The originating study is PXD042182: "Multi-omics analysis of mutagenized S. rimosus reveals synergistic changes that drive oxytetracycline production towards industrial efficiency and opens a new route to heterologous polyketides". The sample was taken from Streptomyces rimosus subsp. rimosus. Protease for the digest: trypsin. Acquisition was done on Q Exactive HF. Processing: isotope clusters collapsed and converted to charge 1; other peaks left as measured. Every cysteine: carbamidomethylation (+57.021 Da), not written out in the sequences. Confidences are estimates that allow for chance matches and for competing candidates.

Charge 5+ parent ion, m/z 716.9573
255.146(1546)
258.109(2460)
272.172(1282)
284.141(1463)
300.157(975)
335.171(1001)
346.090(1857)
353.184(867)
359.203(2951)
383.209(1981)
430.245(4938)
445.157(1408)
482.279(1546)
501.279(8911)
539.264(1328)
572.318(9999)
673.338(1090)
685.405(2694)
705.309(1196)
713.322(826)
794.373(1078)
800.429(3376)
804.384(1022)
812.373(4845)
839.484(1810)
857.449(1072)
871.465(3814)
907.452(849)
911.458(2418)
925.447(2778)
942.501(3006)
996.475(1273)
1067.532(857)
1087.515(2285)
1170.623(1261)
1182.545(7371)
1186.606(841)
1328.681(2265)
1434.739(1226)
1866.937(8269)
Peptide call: AADATPWVVFLDDDVVPGPTWGTDLAADLAAASPR
ID confidence: 90%
Elemental formula: C162H242N40O52
Calculated monoisotopic mass: 3579.7522 Da
Explained intensity: 75%
Bonds covered: 15 of 34
Protein match: Glycosyl transferase family 2 (SRIMR7_08420, A0ABY3YVV1)
Residues: 84-118
Protein's organism: Streptomyces rimosus
Precursor neutral mass: 3579.750 Da
Order not shown by the fragments: A1-D3, A4-W7, F10-V16, P17-W21, G22-T23, D24-L25, P34-R35
Fragment assignments:
255.146(1546) [y2-NH3]
258.109(2460) [b3]
272.172(1282) [y2]
284.141(1463) [internal PW]
300.157(975) [internal DLA]
335.171(1001) [?]
346.090(1857) [internal DDD]
353.184(867) [internal PGPT]
359.203(2951) [y3]
383.209(1981) [internal PWV]
430.245(4938) [y4]
445.157(1408) [internal DDDV]
482.279(1546) [internal PWVV]
501.279(8911) [y5]
539.264(1328) [internal PGPTW]
572.318(9999) [y6]
673.338(1090) [?]
685.405(2694) [y7]
705.309(1196) [?]
713.322(826) [b7]
794.373(1078) [b8-H2O]
800.429(3376) [y8]
804.384(1022) [?]
812.373(4845) [?]
839.484(1810) [?]
857.449(1072) [?]
871.465(3814) [y9]
907.452(849) [?]
911.458(2418) [b9]
925.447(2778) [y19-NH3(2+)]
942.501(3006) [y10]
996.475(1273) [?]
1067.532(857) [?]
1087.515(2285) [?]
1170.623(1261) [y12]
1182.545(7371) [?]
1186.606(841) [?]
1328.681(2265) [y14]
1434.739(1226) [y28(2+)]
1866.937(8269) [y19]